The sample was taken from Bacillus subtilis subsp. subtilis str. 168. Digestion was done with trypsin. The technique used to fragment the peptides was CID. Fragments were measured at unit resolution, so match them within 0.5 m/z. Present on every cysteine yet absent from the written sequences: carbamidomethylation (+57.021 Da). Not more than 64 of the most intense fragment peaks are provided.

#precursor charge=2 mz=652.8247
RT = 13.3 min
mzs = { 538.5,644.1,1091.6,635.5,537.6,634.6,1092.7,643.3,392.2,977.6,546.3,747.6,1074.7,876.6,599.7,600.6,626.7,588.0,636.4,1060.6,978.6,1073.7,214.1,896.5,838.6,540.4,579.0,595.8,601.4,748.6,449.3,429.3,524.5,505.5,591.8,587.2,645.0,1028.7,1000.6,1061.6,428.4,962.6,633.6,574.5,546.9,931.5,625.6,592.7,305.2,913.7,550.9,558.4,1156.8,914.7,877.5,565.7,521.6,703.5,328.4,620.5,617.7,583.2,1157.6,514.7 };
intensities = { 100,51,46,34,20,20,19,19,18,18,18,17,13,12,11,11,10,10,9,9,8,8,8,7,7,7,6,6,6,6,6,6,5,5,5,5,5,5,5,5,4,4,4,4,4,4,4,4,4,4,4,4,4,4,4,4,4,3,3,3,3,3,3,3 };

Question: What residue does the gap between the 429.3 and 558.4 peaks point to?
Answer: Between the peaks lies a gap of 129.1, matching glutamate (E), for which the residue mass is 129.0.

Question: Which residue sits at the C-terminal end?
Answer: Residue: lysine (K).

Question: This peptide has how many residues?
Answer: Number of residues: 12.

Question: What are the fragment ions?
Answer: 214.1 [b2], 305.2 [y3], 328.4 [b3], 392.2 [y4], 429.3 [b4], 505.5 [y5], 537.6 [y10-H2O²⁺], 540.4 [b5-H2O], 546.3 [y10²⁺], 558.4 [b5], 633.6 [y6], 644.1 [p-H2O²⁺], 747.6 [y7], 748.6 [y7 M+1], 876.6 [y8], 877.5 [y8 M+1], 896.5 [b8-NH3], 913.7 [b8], 977.6 [y9], 978.6 [y9 M+1], 1000.6 [b9], 1073.7 [y10-H2O], 1074.7 [y10-NH3], 1091.6 [y10], 1092.7 [y10 M+1]

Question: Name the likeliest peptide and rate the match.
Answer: NVNTENQISSAK, confident

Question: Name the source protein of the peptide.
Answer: Probable fructose-bisphosphate aldolase (fbaA, P13243), residues 231 to 242.

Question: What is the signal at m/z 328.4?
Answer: m/z 328.4 corresponds to b3, i.e. the first 3 residues (NVN), charge 1+.

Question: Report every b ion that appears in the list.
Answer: b2, b3, b4, b5, b8 and b9.

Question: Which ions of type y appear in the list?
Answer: y3, y4, y5, y6, y7, y8, y9 and y10.